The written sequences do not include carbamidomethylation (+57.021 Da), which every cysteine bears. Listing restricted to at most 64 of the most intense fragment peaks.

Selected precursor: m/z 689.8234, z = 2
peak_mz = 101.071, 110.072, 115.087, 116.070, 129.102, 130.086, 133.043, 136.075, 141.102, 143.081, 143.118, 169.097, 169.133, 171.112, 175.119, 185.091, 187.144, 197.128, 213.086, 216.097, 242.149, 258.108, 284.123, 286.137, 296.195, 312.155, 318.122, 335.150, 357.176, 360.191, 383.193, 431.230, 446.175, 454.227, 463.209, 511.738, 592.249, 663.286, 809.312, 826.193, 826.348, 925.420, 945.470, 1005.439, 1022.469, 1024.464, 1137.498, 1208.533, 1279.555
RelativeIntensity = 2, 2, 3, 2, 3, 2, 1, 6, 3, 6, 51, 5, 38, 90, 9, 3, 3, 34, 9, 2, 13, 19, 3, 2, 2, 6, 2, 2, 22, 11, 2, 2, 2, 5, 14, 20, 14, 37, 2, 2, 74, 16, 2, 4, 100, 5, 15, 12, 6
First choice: VAADPVYAEQCR (0.99)
Elemental formula: C58H91N17O20S | Monoisotopic mass: 1377.6347 Da | Precursor mass error: -1.8 ppm | Intensity explained: 94% | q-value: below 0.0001 | Source protein: glycine--tRNA ligase (PANT1444_LOCUS16944, A0A7S0HU55) | Protein positions: 551-562 | Protein's organism: Phaeocystis antarctica | Order taken from the database: V1-A2
Peak annotations:
175.119	y1
335.150	y2
463.209	y3
592.249	y4
663.286	y5
826.348	y6
925.420	y7
1022.469	y8
511.738	y8²⁺
1137.498	y9
1208.533	y10
171.112	b2
242.149	b3
357.176	b4
454.227	b5
318.122	y2-NH3
1005.439	y8-NH3
143.118	a2
115.087	int(AA-CO)
143.081	int(AA)
169.133	int(PV-CO)
185.091	int(DP-CO)
197.128	int(PV)
213.086	int(DP)
258.108	int(EQ)
284.123	int(ADP)
312.155	int(DPV)
360.191	int(PVY)
383.193	int(ADPV)
431.230	int(PVYA)
101.071	immonium Q
133.043	immonium C(cam)
136.075	immonium Y

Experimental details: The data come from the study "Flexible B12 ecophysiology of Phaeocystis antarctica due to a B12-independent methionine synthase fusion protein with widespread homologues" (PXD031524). Material from Phaeocystis antarctica was analysed. Proteolysis was carried out with trypsin. Which instrument? Q Exactive.